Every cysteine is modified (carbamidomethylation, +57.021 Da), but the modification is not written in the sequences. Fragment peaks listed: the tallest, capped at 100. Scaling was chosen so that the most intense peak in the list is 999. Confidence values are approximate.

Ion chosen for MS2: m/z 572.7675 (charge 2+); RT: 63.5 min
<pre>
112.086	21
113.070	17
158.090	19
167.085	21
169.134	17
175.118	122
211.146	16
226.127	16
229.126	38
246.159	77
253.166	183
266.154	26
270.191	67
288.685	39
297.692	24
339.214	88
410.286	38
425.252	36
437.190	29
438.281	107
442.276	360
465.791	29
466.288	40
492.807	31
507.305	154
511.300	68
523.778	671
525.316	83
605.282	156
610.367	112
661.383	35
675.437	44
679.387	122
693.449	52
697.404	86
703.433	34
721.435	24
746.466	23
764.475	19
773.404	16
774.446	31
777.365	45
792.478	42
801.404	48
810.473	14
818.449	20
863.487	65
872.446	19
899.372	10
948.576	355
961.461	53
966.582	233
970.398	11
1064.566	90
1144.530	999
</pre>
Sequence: LRS(+79.97)VS(+79.97)PVAR
Confidence in the match: confident, 99%
Mass error: +0.2 ppm | Residues the ladder does not order: L1-R2, V4-S5, P6-V7
Matched peaks:
112.086,immonium R-NH3
158.090,y1-NH3
175.118,y1
229.126,y2-NH3
246.159,y2
253.166,b2-NH3
270.191,b2
339.214,b3-H3PO4
425.252,y4-NH3
437.190,b3
438.281,b4-H3PO4
442.276,y4
511.300,y5-H3PO4
523.778,p-H3PO4^2
605.282,b5-H3PO4
610.367,y6-H3PO4
777.365,y7-H3PO4
801.404,b7-H3PO4
872.446,b8-H3PO4
899.372,b7
1144.530,p

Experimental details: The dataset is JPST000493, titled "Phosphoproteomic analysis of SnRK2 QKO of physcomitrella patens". The sample: organism: Physcomitrella patens. Peptides were generated by digestion with trypsin. For these measurements the instrument was TripleTOF 5600.